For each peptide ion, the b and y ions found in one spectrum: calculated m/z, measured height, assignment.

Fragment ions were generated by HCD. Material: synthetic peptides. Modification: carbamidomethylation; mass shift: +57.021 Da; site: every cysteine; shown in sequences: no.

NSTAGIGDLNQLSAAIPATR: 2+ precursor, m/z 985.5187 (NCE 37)
(175.119,16) [y1] (202.082,12) [b2] (276.167,5) [y2] (303.130,2) [b3] (347.204,2) [y3]
(431.188,5) [b5] (444.257,100) [y4] (544.273,2) [b6] (557.341,12) [y5] (628.378,11) [y6]
(699.415,9) [y7] (786.447,27) [y8] (899.531,15) [y9] (1027.589,10) [y10] (1141.632,16) [y11]
(1254.716,17) [y12] (1369.743,6) [y13] (1426.765,38) [y14] (1539.849,5) [y15] (1596.870,11) [y16]
(1667.907,3) [y17] (1768.955,2) [y18]

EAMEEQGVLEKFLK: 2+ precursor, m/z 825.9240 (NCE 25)
(147.113,36) [y1] (201.087,42) [b2] (260.197,30) [y2] (332.127,24) [b3] (407.265,37) [y3]
(461.170,25) [b4] (531.321,5) [y9²⁺] (535.360,37) [y4] (590.213,22) [b5] (595.843,18) [y10²⁺]
(622.795,2) [b11²⁺] (660.364,44) [y11²⁺] (664.403,27) [y5] (696.329,7) [b12²⁺] (718.271,14) [b6]
(725.884,100) [y12²⁺] (752.871,5) [b13²⁺] (761.403,33) [y13²⁺] (775.293,9) [b7] (777.487,54) [y6]
(874.361,21) [b8] (876.555,14) [y7] (933.577,85) [y8] (987.445,9) [b9] (1061.635,50) [y9]
(1116.488,14) [b10] (1190.678,50) [y10] (1244.583,5) [b11] (1319.721,28) [y11] (1391.651,16) [b12]
(1450.761,9) [y12] (1504.735,21) [b13]

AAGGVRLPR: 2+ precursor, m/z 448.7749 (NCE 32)
(143.081,100) [b2] (175.119,71) [y1] (200.103,18) [b3] (256.651,2) [b6²⁺] (257.124,23) [b4]
(271.182,6) [y4²⁺] (272.172,51) [y2] (313.193,3) [b7²⁺] (320.716,4) [y5²⁺] (349.227,11) [y6²⁺]
(356.193,8) [b5] (361.719,1) [b8²⁺] (377.738,32) [y7²⁺] (385.256,45) [y3] (413.256,40) [y8²⁺]
(512.294,36) [b6] (541.357,6) [y4] (625.378,23) [b7] (640.425,2) [y5] (697.447,3) [y6]
(722.431,20) [b8] (754.468,15) [y7] (825.505,2) [y8]